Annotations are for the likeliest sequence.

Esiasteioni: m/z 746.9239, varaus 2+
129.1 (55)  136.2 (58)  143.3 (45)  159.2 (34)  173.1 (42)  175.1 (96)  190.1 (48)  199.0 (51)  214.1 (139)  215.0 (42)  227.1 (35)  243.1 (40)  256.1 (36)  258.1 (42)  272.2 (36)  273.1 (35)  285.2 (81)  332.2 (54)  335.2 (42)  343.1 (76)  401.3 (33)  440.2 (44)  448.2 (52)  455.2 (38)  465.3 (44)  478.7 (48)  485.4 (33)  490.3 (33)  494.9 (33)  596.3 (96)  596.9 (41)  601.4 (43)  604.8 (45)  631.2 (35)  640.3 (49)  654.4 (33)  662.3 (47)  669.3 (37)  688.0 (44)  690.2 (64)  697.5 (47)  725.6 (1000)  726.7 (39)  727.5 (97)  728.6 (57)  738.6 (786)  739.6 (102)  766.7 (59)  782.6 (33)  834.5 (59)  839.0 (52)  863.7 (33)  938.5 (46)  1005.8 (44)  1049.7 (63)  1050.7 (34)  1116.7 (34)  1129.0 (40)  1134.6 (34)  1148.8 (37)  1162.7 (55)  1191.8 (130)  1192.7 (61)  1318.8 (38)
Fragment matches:
175.1 y1
727.5 y6
214.1 b2
285.2 b3
863.7 b8
1049.7 b9
1162.7 b10
1318.8 b12
1191.8 y10-17
596.3 y10-18^2 or y10-17^2
159.2 immonium W
728.6 y6+i
1050.7 b9+i
1192.7 y10-17+i
Assignment: (+43.01)-GLAPVREPWIVGR
Confidence: likely

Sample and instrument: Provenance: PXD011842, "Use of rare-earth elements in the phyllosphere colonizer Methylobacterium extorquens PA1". Species of origin: Methylorubrum extorquens PA1. Sample conditions: strain: PA1; material: bacterial cells. Enzyme: trypsin. These are HCD spectra acquired on Orbitrap Fusion. Low-resolution MS/MS; allow 0.5 m/z on fragment masses.